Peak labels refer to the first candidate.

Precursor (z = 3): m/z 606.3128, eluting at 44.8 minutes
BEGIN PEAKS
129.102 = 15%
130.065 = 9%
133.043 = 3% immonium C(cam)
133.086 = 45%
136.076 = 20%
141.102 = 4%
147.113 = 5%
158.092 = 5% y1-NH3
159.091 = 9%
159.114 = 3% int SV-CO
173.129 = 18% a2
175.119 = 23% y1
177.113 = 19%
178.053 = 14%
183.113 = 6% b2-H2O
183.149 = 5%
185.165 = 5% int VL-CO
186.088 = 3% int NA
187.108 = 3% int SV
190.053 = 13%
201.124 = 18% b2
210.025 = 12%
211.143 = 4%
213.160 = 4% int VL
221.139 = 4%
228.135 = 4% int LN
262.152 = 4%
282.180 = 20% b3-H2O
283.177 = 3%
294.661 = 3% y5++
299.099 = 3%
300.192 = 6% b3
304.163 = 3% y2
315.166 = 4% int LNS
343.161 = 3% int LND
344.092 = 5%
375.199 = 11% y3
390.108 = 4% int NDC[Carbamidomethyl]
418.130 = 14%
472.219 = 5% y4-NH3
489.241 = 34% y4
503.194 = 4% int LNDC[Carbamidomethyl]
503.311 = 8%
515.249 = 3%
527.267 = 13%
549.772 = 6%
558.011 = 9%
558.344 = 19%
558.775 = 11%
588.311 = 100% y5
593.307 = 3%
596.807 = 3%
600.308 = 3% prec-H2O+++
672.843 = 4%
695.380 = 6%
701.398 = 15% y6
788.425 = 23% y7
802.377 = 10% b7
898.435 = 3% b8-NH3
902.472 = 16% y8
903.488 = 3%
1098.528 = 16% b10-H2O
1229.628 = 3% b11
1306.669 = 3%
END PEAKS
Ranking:
- ISVLNDC[Carbamidomethyl]LNSIVNAER (secure)
Source protein: Small ribosomal subunit protein uS8 (rps15a, P46793) | Taxon: Dictyostelium discoideum | Stretches of unproven order: I1-S2, L4-C7

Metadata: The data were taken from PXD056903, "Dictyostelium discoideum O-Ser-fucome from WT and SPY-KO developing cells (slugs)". Source species: Dictyostelium discoideum. Sample details: strain: AX3; genotype: wild type; treatment: immunoprecipitation with anti-O-Ser-fucose antibody; extract: anti-FOS immunoprecipitate. For digestion, trypsin was used. The measurements used Q Exactive Plus as the mass spectrometer and HCD for fragmentation.